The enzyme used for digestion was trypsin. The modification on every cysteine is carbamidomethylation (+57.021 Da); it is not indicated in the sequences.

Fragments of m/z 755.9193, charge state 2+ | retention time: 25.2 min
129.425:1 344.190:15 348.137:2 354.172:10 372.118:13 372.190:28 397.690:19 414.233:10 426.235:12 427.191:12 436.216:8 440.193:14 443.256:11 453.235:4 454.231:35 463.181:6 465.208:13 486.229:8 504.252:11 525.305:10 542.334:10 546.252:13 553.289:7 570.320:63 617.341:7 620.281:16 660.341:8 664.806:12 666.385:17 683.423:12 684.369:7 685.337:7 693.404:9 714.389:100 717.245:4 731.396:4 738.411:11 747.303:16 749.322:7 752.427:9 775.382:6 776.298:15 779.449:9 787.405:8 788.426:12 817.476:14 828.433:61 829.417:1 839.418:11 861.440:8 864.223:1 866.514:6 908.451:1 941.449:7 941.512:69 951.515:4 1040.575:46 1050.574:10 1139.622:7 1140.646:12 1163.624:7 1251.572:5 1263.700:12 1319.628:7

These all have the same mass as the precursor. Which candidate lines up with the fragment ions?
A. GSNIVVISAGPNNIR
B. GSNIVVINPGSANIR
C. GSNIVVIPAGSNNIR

B
Ion matches (b and y): 5 for A, 8 for B and 6 for C.

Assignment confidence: 99%
What each peak is: 714.389 is y7, 941.512 is y9, 570.320 is b6, 828.433 is y8, 1040.575 is y10, 454.231 is b5-17, 372.190 is b4, 666.385 is b7-17, 344.190 is a4, 427.191 is int(PGSAN), 354.172 is b4-18, 414.233 is int(SNIV), 779.449 is b8-18, 617.341 is y6, 553.289 is b6-17, 951.515 is b10